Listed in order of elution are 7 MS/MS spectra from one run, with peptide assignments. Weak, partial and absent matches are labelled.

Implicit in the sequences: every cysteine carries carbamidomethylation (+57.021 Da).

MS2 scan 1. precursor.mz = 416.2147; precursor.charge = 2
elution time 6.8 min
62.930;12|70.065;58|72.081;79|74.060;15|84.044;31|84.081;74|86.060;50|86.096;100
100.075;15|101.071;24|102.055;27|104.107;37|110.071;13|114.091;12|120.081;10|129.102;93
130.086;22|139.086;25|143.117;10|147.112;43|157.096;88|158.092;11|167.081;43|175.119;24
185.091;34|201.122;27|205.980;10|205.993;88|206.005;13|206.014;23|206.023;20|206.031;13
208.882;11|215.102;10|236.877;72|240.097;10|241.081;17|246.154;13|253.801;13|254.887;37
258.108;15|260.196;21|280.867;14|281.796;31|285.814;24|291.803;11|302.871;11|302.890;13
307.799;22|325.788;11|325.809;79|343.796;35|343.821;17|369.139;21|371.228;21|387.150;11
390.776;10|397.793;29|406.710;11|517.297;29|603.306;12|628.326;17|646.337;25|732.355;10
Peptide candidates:
1) VEEVEAR 55%
2) something unlisted 45%
Peak assignments:
62.930;12 "?"|70.065;58 "?"|72.081;79 "imm V"|74.060;15 "?"|84.044;31 "imm E-H2O"|84.081;74 "?"|86.060;50 "?"|86.096;100 "?"
100.075;15 "?"|101.071;24 "?"|102.055;27 "imm E"|104.107;37 "?"|110.071;13 "?"|114.091;12 "?"|120.081;10 "?"|129.102;93 "?"
130.086;22 "?"|139.086;25 "?"|143.117;10 "?"|147.112;43 "?"|157.096;88 "?"|158.092;11 "y1-NH3"|167.081;43 "?"|175.119;24 "y1"
185.091;34 "?"|201.122;27 "a2"|205.980;10 "?"|205.993;88 "?"|206.005;13 "?"|206.014;23 "?"|206.023;20 "?"|206.031;13 "?"
208.882;11 "?"|215.102;10 "?"|236.877;72 "?"|240.097;10 "?"|241.081;17 "?"|246.154;13 "y2"|253.801;13 "?"|254.887;37 "?"
258.108;15 "?"|260.196;21 "?"|280.867;14 "?"|281.796;31 "?"|285.814;24 "?"|291.803;11 "?"|302.871;11 "?"|302.890;13 "?"
307.799;22 "?"|325.788;11 "?"|325.809;79 "?"|343.796;35 "?"|343.821;17 "?"|369.139;21 "?"|371.228;21 "?"|387.150;11 "?"
390.776;10 "?"|397.793;29 "?"|406.710;11 "?"|517.297;29 "?"|603.306;12 "y5"|628.326;17 "?"|646.337;25 "?"|732.355;10 "y6"

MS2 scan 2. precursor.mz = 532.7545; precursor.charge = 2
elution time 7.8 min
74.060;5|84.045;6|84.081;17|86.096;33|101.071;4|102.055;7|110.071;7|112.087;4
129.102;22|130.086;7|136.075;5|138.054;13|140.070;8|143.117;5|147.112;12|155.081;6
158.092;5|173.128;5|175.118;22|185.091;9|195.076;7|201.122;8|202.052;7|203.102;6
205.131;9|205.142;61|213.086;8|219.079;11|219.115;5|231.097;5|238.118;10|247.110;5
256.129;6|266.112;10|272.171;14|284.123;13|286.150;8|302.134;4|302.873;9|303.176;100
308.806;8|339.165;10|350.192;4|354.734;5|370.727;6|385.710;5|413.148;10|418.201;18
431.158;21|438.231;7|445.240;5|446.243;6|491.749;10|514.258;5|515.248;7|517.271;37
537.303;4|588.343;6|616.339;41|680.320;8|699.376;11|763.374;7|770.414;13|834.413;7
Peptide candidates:
1) ETAM[Oxidation]VVDQR 99%
Share of listed intensity explained: 48%
Peak assignments:
74.060;5 "imm T"|84.045;6 "imm E-H2O"|84.081;17 "?"|86.096;33 "?"|101.071;4 "imm Q"|102.055;7 "a1"|110.071;7 "?"|112.087;4 "imm R-NH3"
129.102;22 "?"|130.086;7 "?"|136.075;5 "?"|138.054;13 "?"|140.070;8 "?"|143.117;5 "?"|147.112;12 "?"|155.081;6 "?"
158.092;5 "y1-NH3"|173.128;5 "?"|175.118;22 "y1"|185.091;9 "?"|195.076;7 "?"|201.122;8 "?"|202.052;7 "?"|203.102;6 "a2"
205.131;9 "?"|205.142;61 "?"|213.086;8 "b2-H2O"|219.079;11 "int AM[Oxidation]"|219.115;5 "int M[Oxidation]V-CO"|231.097;5 "b2"|238.118;10 "?"|247.110;5 "int M[Oxidation]V"
256.129;6 "?"|266.112;10 "?"|272.171;14 "?"|284.123;13 "b3-H2O"|286.150;8 "y2-NH3"|302.134;4 "b3"|302.873;9 "?"|303.176;100 "y2"
308.806;8 "?"|339.165;10 "?"|350.192;4 "?"|354.734;5 "?"|370.727;6 "?"|385.710;5 "?"|413.148;10 "?"|418.201;18 "y3"
431.158;21 "b4-H2O"|438.231;7 "?"|445.240;5 "?"|446.243;6 "?"|491.749;10 "?"|514.258;5 "?"|515.248;7 "?"|517.271;37 "y4"
537.303;4 "?"|588.343;6 "?"|616.339;41 "y5"|680.320;8 "?"|699.376;11 "y6-CH4SO"|763.374;7 "y6"|770.414;13 "y7-CH4SO"|834.413;7 "y7"

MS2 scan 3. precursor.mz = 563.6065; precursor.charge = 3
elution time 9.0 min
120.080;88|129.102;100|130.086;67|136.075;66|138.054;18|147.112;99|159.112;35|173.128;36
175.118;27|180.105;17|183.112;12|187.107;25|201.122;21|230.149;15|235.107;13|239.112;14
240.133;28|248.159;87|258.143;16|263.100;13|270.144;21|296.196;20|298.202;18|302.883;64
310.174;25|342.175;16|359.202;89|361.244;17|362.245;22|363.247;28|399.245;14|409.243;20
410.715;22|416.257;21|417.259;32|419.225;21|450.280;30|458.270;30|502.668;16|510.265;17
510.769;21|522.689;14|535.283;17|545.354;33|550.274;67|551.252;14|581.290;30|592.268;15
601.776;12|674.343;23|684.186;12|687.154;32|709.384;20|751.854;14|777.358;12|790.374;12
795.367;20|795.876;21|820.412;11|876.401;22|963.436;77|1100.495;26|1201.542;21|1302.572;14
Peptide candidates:
1) VSTVTTHSSDSEVPSR 99%
Share of listed intensity explained: 26%
Peak assignments:
120.080;88 "?"|129.102;100 "?"|130.086;67 "?"|136.075;66 "?"|138.054;18 "?"|147.112;99 "?"|159.112;35 "a2"|173.128;36 "?"
175.118;27 "y1"|180.105;17 "y3++"|183.112;12 "?"|187.107;25 "b2"|201.122;21 "?"|230.149;15 "?"|235.107;13 "?"|239.112;14 "?"
240.133;28 "?"|248.159;87 "?"|258.143;16 "?"|263.100;13 "?"|270.144;21 "b3-H2O"|296.196;20 "?"|298.202;18 "?"|302.883;64 "?"
310.174;25 "?"|342.175;16 "y3-NH3"|359.202;89 "y3"|361.244;17 "?"|362.245;22 "?"|363.247;28 "?"|399.245;14 "?"|409.243;20 "?"
410.715;22 "?"|416.257;21 "?"|417.259;32 "?"|419.225;21 "?"|450.280;30 "?"|458.270;30 "y4"|502.668;16 "?"|510.265;17 "?"
510.769;21 "?"|522.689;14 "?"|535.283;17 "?"|545.354;33 "?"|550.274;67 "?"|551.252;14 "?"|581.290;30 "?"|592.268;15 "y11-H2O++"
601.776;12 "?"|674.343;23 "y6"|684.186;12 "?"|687.154;32 "?"|709.384;20 "?"|751.854;14 "y14++"|777.358;12 "?"|790.374;12 "?"
795.367;20 "y15++"|795.876;21 "y15++ iso1"|820.412;11 "?"|876.401;22 "y8"|963.436;77 "y9"|1100.495;26 "y10"|1201.542;21 "y11"|1302.572;14 "?"

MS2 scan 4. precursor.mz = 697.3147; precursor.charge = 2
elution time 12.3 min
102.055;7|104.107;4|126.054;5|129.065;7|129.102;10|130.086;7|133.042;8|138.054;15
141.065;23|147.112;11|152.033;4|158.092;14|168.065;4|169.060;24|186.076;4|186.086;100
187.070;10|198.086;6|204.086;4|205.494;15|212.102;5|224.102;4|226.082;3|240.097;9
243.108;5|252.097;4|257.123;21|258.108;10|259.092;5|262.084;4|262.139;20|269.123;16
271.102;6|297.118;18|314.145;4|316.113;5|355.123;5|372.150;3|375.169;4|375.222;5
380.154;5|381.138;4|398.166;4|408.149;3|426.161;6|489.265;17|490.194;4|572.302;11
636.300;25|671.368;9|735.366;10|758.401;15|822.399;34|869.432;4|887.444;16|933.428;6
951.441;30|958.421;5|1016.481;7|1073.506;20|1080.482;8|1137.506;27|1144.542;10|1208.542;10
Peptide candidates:
1) ANAGEESVM[Oxidation]NLDK 99%
Share of listed intensity explained: 78%
Peak assignments:
102.055;7 "imm E"|104.107;4 "?"|126.054;5 "?"|129.065;7 "int AG"|129.102;10 "y1-H2O"|130.086;7 "y1-NH3"|133.042;8 "?"|138.054;15 "?"
141.065;23 "?"|147.112;11 "y1"|152.033;4 "?"|158.092;14 "a2"|168.065;4 "?"|169.060;24 "b2-NH3"|186.076;4 "?"|186.086;100 "b2"
187.070;10 "int GE"|198.086;6 "?"|204.086;4 "?"|205.494;15 "?"|212.102;5 "?"|224.102;4 "?"|226.082;3 "?"|240.097;9 "b3-NH3"
243.108;5 "int NAG"|252.097;4 "?"|257.123;21 "b3"|258.108;10 "int AGE"|259.092;5 "int EE"|262.084;4 "int M[Oxidation]N"|262.139;20 "y2"|269.123;16 "?"
271.102;6 "?"|297.118;18 "b4-NH3"|314.145;4 "b4"|316.113;5 "int GEE"|355.123;5 "?"|372.150;3 "int NAGE"|375.169;4 "int M[Oxidation]NL"|375.222;5 "y3"
380.154;5 "?"|381.138;4 "?"|398.166;4 "?"|408.149;3 "?"|426.161;6 "b5-NH3"|489.265;17 "y4"|490.194;4 "int M[Oxidation]NLD"|572.302;11 "y5-CH4SO"
636.300;25 "y5"|671.368;9 "y6-CH4SO"|735.366;10 "y6"|758.401;15 "y7-CH4SO"|822.399;34 "y7"|869.432;4 "?"|887.444;16 "y8-CH4SO"|933.428;6 "y8-H2O"
951.441;30 "y8"|958.421;5 "?"|1016.481;7 "y9-CH4SO"|1073.506;20 "y10-CH4SO"|1080.482;8 "y9"|1137.506;27 "y10"|1144.542;10 "y11-CH4SO"|1208.542;10 "y11"

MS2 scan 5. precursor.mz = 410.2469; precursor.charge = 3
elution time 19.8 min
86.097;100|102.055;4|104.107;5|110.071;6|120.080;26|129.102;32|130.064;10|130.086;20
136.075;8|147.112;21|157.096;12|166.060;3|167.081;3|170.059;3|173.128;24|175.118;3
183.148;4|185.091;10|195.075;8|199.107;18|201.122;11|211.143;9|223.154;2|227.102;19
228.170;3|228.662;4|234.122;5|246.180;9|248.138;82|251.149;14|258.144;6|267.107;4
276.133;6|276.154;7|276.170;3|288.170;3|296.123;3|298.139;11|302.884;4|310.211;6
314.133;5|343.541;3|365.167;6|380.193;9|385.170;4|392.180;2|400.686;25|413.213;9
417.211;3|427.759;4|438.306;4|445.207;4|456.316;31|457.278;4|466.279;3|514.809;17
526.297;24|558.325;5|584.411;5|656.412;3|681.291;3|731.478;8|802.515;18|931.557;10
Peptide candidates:
1) ISPEAFKPLVK 99%
Share of listed intensity explained: 64%
Peak assignments:
86.097;100 "imm L/I"|102.055;4 "imm E"|104.107;5 "?"|110.071;6 "?"|120.080;26 "imm F"|129.102;32 "y1-H2O"|130.064;10 "?"|130.086;20 "y1-NH3"
136.075;8 "?"|147.112;21 "y1"|157.096;12 "int SP-CO"|166.060;3 "?"|167.081;3 "int SP-H2O"|170.059;3 "?"|173.128;24 "a2"|175.118;3 "?"
183.148;4 "int PL-CO"|185.091;10 "int SP"|195.075;8 "?"|199.107;18 "int PE-CO"|201.122;11 "b2"|211.143;9 "int PL"|223.154;2 "?"|227.102;19 "int PE"
228.170;3 "y2-H2O"|228.662;4 "y4++"|234.122;5 "?"|246.180;9 "y2"|248.138;82 "?"|251.149;14 "?"|258.144;6 "?"|267.107;4 "?"
276.133;6 "?"|276.154;7 "?"|276.170;3 "int FK"|288.170;3 "?"|296.123;3 "int SPE-H2O"|298.139;11 "int PEA"|302.884;4 "?"|310.211;6 "int PLV"
314.133;5 "int SPE"|343.541;3 "y9+++"|365.167;6 "?"|380.193;9 "?"|385.170;4 "int SPEA"|392.180;2 "?"|400.686;25 "?"|413.213;9 "?"
417.211;3 "?"|427.759;4 "?"|438.306;4 "y4-H2O"|445.207;4 "int PEAF"|456.316;31 "y4"|457.278;4 "y8-H2O++"|466.279;3 "y8++"|514.809;17 "y9++"
526.297;24 "?"|558.325;5 "y10++"|584.411;5 "y5"|656.412;3 "?"|681.291;3 "?"|731.478;8 "y6"|802.515;18 "y7"|931.557;10 "y8"

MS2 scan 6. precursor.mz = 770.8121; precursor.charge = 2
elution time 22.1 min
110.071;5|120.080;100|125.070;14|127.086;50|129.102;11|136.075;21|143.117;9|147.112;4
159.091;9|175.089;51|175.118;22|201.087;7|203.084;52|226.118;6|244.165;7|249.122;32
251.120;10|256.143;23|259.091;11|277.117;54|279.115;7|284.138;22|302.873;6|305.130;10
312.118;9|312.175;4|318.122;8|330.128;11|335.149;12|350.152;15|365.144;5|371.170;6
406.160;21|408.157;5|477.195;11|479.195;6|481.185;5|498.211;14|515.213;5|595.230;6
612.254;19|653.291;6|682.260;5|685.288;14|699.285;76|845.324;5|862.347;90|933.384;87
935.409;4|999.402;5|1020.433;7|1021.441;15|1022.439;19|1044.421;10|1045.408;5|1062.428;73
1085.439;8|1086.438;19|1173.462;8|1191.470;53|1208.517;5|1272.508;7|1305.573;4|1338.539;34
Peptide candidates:
1) AMFEEAYSNYCR 99%
Share of listed intensity explained: 76%
Peak assignments:
110.071;5 "?"|120.080;100 "imm F"|125.070;14 "?"|127.086;50 "?"|129.102;11 "?"|136.075;21 "imm Y"|143.117;9 "?"|147.112;4 "?"
159.091;9 "?"|175.089;51 "a2"|175.118;22 "y1"|201.087;7 "int EA"|203.084;52 "b2"|226.118;6 "?"|244.165;7 "?"|249.122;32 "int FE-CO"
251.120;10 "int MF-CO"|256.143;23 "?"|259.091;11 "int EE"|277.117;54 "int FE"|279.115;7 "int MF"|284.138;22 "?"|302.873;6 "?"|305.130;10 "?"
312.118;9 "int EEA-H2O"|312.175;4 "?"|318.122;8 "y2-NH3"|330.128;11 "int EEA"|335.149;12 "y2"|350.152;15 "b3"|365.144;5 "int YSN"|371.170;6 "?"
406.160;21 "int FEE"|408.157;5 "int MFE"|477.195;11 "int FEEA"|479.195;6 "b4"|481.185;5 "y3-NH3"|498.211;14 "y3"|515.213;5 "?"|595.230;6 "y4-NH3"
612.254;19 "y4"|653.291;6 "?"|682.260;5 "y5-NH3"|685.288;14 "?"|699.285;76 "y5"|845.324;5 "y6-NH3"|862.347;90 "y6"|933.384;87 "y7"
935.409;4 "?"|999.402;5 "?"|1020.433;7 "?"|1021.441;15 "?"|1022.439;19 "?"|1044.421;10 "y8-H2O"|1045.408;5 "y8-NH3"|1062.428;73 "y8"
1085.439;8 "?"|1086.438;19 "?"|1173.462;8 "y9-H2O"|1191.470;53 "y9"|1208.517;5 "?"|1272.508;7 "?"|1305.573;4 "?"|1338.539;34 "y10"

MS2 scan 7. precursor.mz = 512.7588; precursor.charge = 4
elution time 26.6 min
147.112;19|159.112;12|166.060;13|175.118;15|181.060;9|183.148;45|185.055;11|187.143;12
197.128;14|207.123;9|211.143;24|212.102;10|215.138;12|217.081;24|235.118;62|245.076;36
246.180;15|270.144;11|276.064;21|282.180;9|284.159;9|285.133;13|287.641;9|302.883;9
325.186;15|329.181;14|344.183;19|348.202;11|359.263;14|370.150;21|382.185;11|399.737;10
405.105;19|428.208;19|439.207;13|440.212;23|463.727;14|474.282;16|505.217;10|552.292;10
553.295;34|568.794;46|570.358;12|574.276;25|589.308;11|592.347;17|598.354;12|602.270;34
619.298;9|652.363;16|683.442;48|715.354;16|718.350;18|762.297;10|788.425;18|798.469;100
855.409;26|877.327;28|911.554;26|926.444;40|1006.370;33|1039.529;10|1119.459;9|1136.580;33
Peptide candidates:
1) IPHFGYCDEIDLTQLVK 99%
Share of listed intensity explained: 35%
Peak assignments:
147.112;19 "y1"|159.112;12 "?"|166.060;13 "?"|175.118;15 "?"|181.060;9 "?"|183.148;45 "a2"|185.055;11 "?"|187.143;12 "?"
197.128;14 "?"|207.123;9 "?"|211.143;24 "b2"|212.102;10 "?"|215.138;12 "?"|217.081;24 "?"|235.118;62 "?"|245.076;36 "?"
246.180;15 "y2"|270.144;11 "?"|276.064;21 "?"|282.180;9 "?"|284.159;9 "?"|285.133;13 "?"|287.641;9 "?"|302.883;9 "?"
325.186;15 "?"|329.181;14 "?"|344.183;19 "?"|348.202;11 "b3"|359.263;14 "y3"|370.150;21 "?"|382.185;11 "int PHF"|399.737;10 "y7-H2O++"
405.105;19 "int CDE"|428.208;19 "?"|439.207;13 "int PHFG"|440.212;23 "?"|463.727;14 "?"|474.282;16 "?"|505.217;10 "int HFGY"|552.292;10 "b5"
553.295;34 "?"|568.794;46 "?"|570.358;12 "y5-H2O"|574.276;25 "?"|589.308;11 "?"|592.347;17 "?"|598.354;12 "?"|602.270;34 "int PHFGY"
619.298;9 "?"|652.363;16 "?"|683.442;48 "y6-H2O"|715.354;16 "b6"|718.350;18 "?"|762.297;10 "int PHFGYC"|788.425;18 "?"|798.469;100 "y7-H2O"
855.409;26 "?"|877.327;28 "?"|911.554;26 "y8-H2O"|926.444;40 "?"|1006.370;33 "?"|1039.529;10 "?"|1119.459;9 "b9"|1136.580;33 "?"

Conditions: The sample comes from Mus musculus. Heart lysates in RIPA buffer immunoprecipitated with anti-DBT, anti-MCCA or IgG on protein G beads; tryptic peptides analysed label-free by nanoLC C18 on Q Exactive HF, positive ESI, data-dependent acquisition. Experimental condition: genotype: wild type; treatment: anti-DBT antibody pull-down. Cleavage enzyme: trypsin. Fragmentation type: HCD.